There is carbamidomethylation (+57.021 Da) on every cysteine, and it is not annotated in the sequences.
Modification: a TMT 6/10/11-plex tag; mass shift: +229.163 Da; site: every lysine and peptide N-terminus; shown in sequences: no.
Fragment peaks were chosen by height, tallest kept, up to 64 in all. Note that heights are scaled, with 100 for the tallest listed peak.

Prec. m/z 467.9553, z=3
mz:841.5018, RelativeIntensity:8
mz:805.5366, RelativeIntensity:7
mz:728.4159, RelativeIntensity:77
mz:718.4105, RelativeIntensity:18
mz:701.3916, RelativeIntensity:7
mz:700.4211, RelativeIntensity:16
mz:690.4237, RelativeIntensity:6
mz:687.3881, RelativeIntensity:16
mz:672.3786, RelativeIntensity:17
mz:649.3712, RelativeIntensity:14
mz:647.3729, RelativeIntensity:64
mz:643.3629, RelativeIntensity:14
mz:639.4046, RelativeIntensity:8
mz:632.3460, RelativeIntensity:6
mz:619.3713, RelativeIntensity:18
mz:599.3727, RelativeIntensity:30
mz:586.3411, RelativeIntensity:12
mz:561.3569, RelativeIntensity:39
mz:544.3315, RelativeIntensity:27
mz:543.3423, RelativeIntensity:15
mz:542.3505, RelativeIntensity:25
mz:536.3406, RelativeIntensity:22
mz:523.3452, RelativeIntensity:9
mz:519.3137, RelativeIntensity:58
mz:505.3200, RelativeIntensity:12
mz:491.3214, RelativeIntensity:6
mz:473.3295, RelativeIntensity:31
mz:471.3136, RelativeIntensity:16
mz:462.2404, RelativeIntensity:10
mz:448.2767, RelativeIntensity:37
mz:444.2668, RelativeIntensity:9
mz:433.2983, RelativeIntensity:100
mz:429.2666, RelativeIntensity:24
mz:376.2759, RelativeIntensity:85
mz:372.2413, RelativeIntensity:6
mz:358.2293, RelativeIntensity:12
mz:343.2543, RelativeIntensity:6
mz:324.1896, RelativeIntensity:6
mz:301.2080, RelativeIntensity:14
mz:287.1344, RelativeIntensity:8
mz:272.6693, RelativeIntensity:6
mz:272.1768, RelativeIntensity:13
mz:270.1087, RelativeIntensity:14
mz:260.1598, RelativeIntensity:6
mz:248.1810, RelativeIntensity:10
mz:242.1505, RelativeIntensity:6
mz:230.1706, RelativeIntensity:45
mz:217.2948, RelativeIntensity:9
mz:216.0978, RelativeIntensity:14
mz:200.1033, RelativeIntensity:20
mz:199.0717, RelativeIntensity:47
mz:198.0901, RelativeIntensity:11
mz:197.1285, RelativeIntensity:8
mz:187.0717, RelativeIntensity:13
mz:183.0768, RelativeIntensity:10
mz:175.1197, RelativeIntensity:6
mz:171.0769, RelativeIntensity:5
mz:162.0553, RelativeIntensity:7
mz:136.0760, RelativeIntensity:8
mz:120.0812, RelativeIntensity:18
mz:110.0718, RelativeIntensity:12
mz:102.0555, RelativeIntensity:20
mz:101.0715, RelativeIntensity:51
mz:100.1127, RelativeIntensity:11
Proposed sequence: QALGELQGK 99%
PTMs: only the fixed ones; Molecular formula: C56[13C]8H110N14[15N]2O18; Calculated monoisotopic mass: 1400.8393 Da; Precursor error: +3.4 ppm; Matched intensity: 46%; Bonds covered: 8 of 8; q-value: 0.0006; Measured neutral mass: 1400.844 Da; Residues the ladder does not order: none
Peak assignments:
mz:841.5018, RelativeIntensity:8, annotation:b6
mz:805.5366, RelativeIntensity:7, annotation:unassigned
mz:728.4159, RelativeIntensity:77, annotation:b5
mz:718.4105, RelativeIntensity:18, annotation:unassigned
mz:701.3916, RelativeIntensity:7, annotation:unassigned
mz:700.4211, RelativeIntensity:16, annotation:a5
mz:690.4237, RelativeIntensity:6, annotation:unassigned
mz:687.3881, RelativeIntensity:16, annotation:unassigned
mz:672.3786, RelativeIntensity:17, annotation:unassigned
mz:649.3712, RelativeIntensity:14, annotation:unassigned
mz:647.3729, RelativeIntensity:64, annotation:unassigned
mz:643.3629, RelativeIntensity:14, annotation:unassigned
mz:639.4046, RelativeIntensity:8, annotation:unassigned
mz:632.3460, RelativeIntensity:6, annotation:unassigned
mz:619.3713, RelativeIntensity:18, annotation:unassigned
mz:599.3727, RelativeIntensity:30, annotation:b4
mz:586.3411, RelativeIntensity:12, annotation:unassigned
mz:561.3569, RelativeIntensity:39, annotation:y3
mz:544.3315, RelativeIntensity:27, annotation:y3-NH3
mz:543.3423, RelativeIntensity:15, annotation:y3-H2O
mz:542.3505, RelativeIntensity:25, annotation:b3
mz:536.3406, RelativeIntensity:22, annotation:unassigned
mz:523.3452, RelativeIntensity:9, annotation:unassigned
mz:519.3137, RelativeIntensity:58, annotation:unassigned
mz:505.3200, RelativeIntensity:12, annotation:unassigned
mz:491.3214, RelativeIntensity:6, annotation:unassigned
mz:473.3295, RelativeIntensity:31, annotation:unassigned
mz:471.3136, RelativeIntensity:16, annotation:unassigned
mz:462.2404, RelativeIntensity:10, annotation:unassigned
mz:448.2767, RelativeIntensity:37, annotation:unassigned
mz:444.2668, RelativeIntensity:9, annotation:unassigned
mz:433.2983, RelativeIntensity:100, annotation:y2
mz:429.2666, RelativeIntensity:24, annotation:b2
mz:376.2759, RelativeIntensity:85, annotation:y1
mz:372.2413, RelativeIntensity:6, annotation:unassigned
mz:358.2293, RelativeIntensity:12, annotation:b1
mz:343.2543, RelativeIntensity:6, annotation:unassigned
mz:324.1896, RelativeIntensity:6, annotation:unassigned
mz:301.2080, RelativeIntensity:14, annotation:unassigned
mz:287.1344, RelativeIntensity:8, annotation:unassigned
mz:272.6693, RelativeIntensity:6, annotation:y3-NH3(2+)
mz:272.1768, RelativeIntensity:13, annotation:unassigned
mz:270.1087, RelativeIntensity:14, annotation:unassigned
mz:260.1598, RelativeIntensity:6, annotation:unassigned
mz:248.1810, RelativeIntensity:10, annotation:unassigned
mz:242.1505, RelativeIntensity:6, annotation:int. ALG
mz:230.1706, RelativeIntensity:45, annotation:intact tag
mz:217.2948, RelativeIntensity:9, annotation:unassigned
mz:216.0978, RelativeIntensity:14, annotation:unassigned
mz:200.1033, RelativeIntensity:20, annotation:unassigned
mz:199.0717, RelativeIntensity:47, annotation:unassigned
mz:198.0901, RelativeIntensity:11, annotation:unassigned
mz:197.1285, RelativeIntensity:8, annotation:unassigned
mz:187.0717, RelativeIntensity:13, annotation:unassigned
mz:183.0768, RelativeIntensity:10, annotation:unassigned
mz:175.1197, RelativeIntensity:6, annotation:unassigned
mz:171.0769, RelativeIntensity:5, annotation:unassigned
mz:162.0553, RelativeIntensity:7, annotation:unassigned
mz:136.0760, RelativeIntensity:8, annotation:unassigned
mz:120.0812, RelativeIntensity:18, annotation:unassigned
mz:110.0718, RelativeIntensity:12, annotation:unassigned
mz:102.0555, RelativeIntensity:20, annotation:immonium E
mz:101.0715, RelativeIntensity:51, annotation:immonium Q
mz:100.1127, RelativeIntensity:11, annotation:unassigned

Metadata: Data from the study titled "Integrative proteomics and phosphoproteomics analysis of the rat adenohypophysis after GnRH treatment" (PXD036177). Sample: Rattus norvegicus. Sample details: material: adenohypophysis; multiplexed conditions: negative control and GnRH (gonadorelin) treated. Digestion: trypsin. MS/MS on Q Exactive HF, fragmentation by HCD.